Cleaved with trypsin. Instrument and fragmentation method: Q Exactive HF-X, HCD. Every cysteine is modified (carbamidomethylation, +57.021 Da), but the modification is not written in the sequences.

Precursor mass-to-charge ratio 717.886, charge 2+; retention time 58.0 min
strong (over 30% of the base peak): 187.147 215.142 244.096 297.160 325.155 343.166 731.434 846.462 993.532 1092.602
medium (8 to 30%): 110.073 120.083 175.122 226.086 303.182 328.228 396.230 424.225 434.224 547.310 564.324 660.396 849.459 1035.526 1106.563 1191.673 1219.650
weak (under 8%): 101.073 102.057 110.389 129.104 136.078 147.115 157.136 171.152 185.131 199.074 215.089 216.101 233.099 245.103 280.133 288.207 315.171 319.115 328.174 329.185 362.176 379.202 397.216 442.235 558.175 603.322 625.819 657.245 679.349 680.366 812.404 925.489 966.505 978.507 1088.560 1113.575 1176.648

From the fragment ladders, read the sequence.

Precursor (2+) at m/z 717.886: neutral mass 1433.757 Da.

y series read C-terminus first; origin at water plus a proton (19.018):
y1 175.122: +156.104 = R
y2 303.182: +128.060 = Q
y3 434.224: +131.042 = M
y4 547.310: +113.086 = L/I
y5 660.396: +113.086 = L/I
y6 731.434: +71.038 = A
y7 846.462: +115.028 = D
y8 993.532: +147.070 = F
y9 1092.602: +99.070 = V
y10 1191.673: +99.071 = V
From the last y ion to the whole peptide (MH+): 243.09 = maybe D + Q, or E + N, or G + W; order not shown

Take a proton (1.007) as the start and read the b series from the N-terminus:
b2 244.096: +243.089 = maybe D + Q, or E + N, or G + W; order not shown
b3 343.166: +99.070 = V
b4 442.235: +99.069 = V

Result: [243.089]VVFDALLMQR, incomplete where a mass is shown. Each L may be isoleucine.

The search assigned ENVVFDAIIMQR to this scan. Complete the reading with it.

EN accounts for the 243.089 gap (calc. 243.086).
The whole peptide comes to 1433.734 Da, against 1433.757 measured.

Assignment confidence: 0.99
Fragment ions: 101.073: imm Q; 102.057: a1; 120.083: imm F; 157.136: internal-AI-CO; 175.122: y1; 185.131: internal-AI; 216.101: a2; 226.086: b2-H2O; 244.096: b2; 303.182: y2; 315.171: a3; 325.155: b3-H2O; 343.166: b3; 362.176: internal-VFD; 424.225: b4-H2O; 434.224: y3; 442.235: b4; 547.310: y4; 660.396: y5; 731.434: y6; 846.462: y7; 993.532: y8; 1092.602: y9; 1191.673: y10